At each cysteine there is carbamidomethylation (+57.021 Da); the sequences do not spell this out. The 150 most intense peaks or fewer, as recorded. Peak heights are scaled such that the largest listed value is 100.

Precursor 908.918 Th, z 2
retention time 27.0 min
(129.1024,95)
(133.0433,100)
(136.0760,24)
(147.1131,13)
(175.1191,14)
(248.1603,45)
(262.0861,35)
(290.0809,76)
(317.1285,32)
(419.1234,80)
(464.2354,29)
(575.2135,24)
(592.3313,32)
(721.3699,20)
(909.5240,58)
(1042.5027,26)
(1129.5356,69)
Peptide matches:
#1 GVCEEISGTYEKTDTK (0.99)
Modifications: only the fixed ones | Formula: C75H121N19O31S | Theoretical neutral mass: 1815.8197 Da | Matched intensity: 91% | Precursor neutral mass: 1815.821 Da | Order taken from the database: G1-C3, G8-Y10, T13-D14
Peak identities: a2 129.1024 | immonium C(cam) 133.0433 | immonium Y 136.0760 | y1 147.1131 | y2 248.1603 | CE-CO internal 262.0861 | CE internal 290.0809 | b3 317.1285 | CEE internal 419.1234 | y4 464.2354 | b5 575.2135 | y5 592.3313 | y6 721.3699 | y9 1042.5027 | y10 1129.5356

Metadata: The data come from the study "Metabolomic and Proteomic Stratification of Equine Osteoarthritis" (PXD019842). Species sampled: Equus caballus. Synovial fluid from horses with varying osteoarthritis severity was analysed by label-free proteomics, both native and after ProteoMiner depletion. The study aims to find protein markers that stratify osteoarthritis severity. Sample conditions: material: synovial fluid; extract: native (no depletion). The sample was digested using trypsin. Source instrument: Q Exactive.